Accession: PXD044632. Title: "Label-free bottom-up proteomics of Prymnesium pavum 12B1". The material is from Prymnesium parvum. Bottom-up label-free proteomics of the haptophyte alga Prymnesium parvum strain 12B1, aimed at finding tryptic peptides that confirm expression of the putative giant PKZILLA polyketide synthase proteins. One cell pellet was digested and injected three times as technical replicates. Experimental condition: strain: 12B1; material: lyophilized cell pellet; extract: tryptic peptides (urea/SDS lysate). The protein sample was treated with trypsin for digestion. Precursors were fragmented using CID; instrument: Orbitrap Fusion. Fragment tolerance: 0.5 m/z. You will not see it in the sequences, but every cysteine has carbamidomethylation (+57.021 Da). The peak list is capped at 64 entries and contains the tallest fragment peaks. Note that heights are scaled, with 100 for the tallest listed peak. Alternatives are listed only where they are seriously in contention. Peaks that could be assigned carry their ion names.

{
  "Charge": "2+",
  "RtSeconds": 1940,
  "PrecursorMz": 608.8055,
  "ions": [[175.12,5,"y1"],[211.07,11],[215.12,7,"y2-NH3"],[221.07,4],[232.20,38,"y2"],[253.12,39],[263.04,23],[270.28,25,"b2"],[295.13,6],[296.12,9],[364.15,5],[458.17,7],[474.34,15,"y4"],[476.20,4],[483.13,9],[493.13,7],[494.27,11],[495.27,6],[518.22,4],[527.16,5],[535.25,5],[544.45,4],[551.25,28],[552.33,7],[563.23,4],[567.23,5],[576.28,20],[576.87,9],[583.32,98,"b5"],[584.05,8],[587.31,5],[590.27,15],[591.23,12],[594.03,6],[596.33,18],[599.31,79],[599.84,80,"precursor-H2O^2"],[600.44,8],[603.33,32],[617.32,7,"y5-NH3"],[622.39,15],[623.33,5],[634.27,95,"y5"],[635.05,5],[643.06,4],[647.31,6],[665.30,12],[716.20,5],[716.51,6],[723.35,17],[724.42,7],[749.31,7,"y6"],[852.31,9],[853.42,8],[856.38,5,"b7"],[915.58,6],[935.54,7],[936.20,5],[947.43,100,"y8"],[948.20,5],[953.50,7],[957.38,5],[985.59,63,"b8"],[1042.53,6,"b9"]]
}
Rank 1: IRPTDCIEGR (near certain)
Calculated mass: 1215.6030 Da
Backbone bonds with an ion: 7 of 9
From protein: glutamate synthase (ferredoxin) (AB1Y20_015122, A0AB34JWX6)
Protein positions: 1408-1417
Taxon: Prymnesium parvum
Precursor neutral mass: 1215.596 Da
Order taken from the database: I1-R2, P3-T4